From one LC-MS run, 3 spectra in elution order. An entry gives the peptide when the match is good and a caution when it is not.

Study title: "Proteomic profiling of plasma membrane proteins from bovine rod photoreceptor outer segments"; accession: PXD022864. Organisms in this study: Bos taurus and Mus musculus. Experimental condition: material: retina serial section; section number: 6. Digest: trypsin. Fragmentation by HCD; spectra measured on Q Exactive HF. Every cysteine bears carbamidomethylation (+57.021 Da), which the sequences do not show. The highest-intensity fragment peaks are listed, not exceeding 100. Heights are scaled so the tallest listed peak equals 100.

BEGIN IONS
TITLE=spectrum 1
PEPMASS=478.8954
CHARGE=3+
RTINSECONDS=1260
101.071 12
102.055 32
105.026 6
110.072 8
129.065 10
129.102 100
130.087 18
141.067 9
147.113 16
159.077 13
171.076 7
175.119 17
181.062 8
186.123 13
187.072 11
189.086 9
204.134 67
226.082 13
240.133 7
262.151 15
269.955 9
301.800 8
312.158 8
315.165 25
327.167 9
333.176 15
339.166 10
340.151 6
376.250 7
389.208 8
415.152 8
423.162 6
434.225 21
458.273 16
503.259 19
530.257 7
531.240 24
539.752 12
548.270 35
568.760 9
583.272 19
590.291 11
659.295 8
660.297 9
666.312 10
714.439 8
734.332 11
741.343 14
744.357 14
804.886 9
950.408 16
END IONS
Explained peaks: nothing assigned
Proposed peptides: unassigned

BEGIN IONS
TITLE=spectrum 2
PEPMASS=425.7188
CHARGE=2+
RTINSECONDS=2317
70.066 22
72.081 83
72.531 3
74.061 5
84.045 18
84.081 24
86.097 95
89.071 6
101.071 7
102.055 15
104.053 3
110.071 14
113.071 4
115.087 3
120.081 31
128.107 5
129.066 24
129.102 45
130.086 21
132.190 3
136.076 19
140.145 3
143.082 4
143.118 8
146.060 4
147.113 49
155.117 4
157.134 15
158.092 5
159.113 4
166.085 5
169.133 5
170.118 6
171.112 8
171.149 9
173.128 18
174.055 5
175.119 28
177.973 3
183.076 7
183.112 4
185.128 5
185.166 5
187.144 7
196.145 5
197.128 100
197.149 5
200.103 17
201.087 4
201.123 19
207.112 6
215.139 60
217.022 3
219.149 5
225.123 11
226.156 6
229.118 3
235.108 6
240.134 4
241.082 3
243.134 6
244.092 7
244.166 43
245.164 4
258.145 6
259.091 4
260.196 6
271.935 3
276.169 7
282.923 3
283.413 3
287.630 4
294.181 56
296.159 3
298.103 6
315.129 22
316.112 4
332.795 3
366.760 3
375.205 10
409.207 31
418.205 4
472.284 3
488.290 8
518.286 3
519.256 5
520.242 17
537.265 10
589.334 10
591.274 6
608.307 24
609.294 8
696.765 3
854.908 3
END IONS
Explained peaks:
147.113 y1 +K
294.181 y2 +F
409.207 y3 +D
537.265 y4 +Q
608.307 y5 +A
243.134 b2 +EI
129.102 y1-H2O
130.086 y1-NH3
276.169 y2-H2O
519.256 y4-H2O
520.242 y4-NH3
591.274 y5-NH3
225.123 b2-H2O
296.159 b3-H2O
102.055 a1
215.139 a2
315.129 internal-AQD
84.045 imm. E-H2O
84.081 imm. K-NH3
86.097 imm. L/I
101.071 imm. Q
120.081 imm. F
Proposed peptides:
* EIAQDFK [85%]
* none of these [15%]

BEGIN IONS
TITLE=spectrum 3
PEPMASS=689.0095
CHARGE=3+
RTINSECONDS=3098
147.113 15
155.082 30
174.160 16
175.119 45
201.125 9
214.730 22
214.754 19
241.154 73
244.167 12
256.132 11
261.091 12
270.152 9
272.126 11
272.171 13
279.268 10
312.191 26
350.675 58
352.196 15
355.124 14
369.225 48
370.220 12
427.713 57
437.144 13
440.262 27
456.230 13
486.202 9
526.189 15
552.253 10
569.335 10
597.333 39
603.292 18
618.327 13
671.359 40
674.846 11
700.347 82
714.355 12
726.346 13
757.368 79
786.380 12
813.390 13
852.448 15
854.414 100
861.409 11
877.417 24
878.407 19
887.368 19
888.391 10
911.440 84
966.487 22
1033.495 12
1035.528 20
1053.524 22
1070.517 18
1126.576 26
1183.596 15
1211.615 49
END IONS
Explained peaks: nothing assigned
Proposed peptides: none found